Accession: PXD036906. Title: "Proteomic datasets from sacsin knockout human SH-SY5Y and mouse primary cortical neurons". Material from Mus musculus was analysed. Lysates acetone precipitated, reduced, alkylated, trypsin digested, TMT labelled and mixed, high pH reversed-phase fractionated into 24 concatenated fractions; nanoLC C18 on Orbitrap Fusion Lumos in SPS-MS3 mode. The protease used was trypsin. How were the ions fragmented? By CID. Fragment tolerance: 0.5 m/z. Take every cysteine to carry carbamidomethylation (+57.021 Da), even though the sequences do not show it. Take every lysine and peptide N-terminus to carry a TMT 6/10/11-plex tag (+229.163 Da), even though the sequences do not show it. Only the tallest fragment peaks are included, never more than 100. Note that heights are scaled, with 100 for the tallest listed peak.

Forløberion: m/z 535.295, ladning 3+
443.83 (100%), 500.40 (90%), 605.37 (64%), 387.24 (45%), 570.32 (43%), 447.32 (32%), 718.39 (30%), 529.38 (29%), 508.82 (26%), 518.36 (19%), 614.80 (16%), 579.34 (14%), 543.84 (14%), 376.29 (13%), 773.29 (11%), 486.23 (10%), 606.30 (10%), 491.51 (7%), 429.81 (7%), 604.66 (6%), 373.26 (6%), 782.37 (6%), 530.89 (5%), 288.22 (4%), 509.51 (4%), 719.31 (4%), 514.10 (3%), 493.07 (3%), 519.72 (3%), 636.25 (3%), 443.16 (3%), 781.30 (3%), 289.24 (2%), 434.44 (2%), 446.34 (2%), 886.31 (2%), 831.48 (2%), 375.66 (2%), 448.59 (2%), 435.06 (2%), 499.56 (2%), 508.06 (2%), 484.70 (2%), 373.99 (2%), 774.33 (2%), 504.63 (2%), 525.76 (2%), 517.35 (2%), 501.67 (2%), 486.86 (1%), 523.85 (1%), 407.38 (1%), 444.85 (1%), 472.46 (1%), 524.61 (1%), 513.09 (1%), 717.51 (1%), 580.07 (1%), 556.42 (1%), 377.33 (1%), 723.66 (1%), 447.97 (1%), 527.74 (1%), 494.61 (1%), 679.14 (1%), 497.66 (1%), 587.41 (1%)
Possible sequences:
- MCDHLISAAK | 0.99
Mods: only the fixed ones
Calculated monoisotopic mass: 1602.8628 Da
Intensity explained: 79%
Cleavages seen: 7 of 9
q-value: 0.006
Protein: Neurobeachin (Nbea, Q9EPN1)
Species: Mus musculus
Observed mass: 1602.863 Da
Residues the ladder does not order: M1-D3
Peak labels: 376.29 y1; 377.33 y1 iso1; 387.24 b4(2+); 443.83 b5(2+); 447.32 y2; 500.40 b6(2+); 518.36 y3; 529.38 precursor-H2O(3+); 543.84 b7(2+); 570.32 b8-H2O(2+); 579.34 b8(2+); 605.37 y4; 606.30 y4 iso1; 614.80 b9(2+); 636.25 b3; 718.39 y5; 719.31 y5 iso1; 773.29 b4; 774.33 b4 iso1; 831.48 y6; 886.31 b5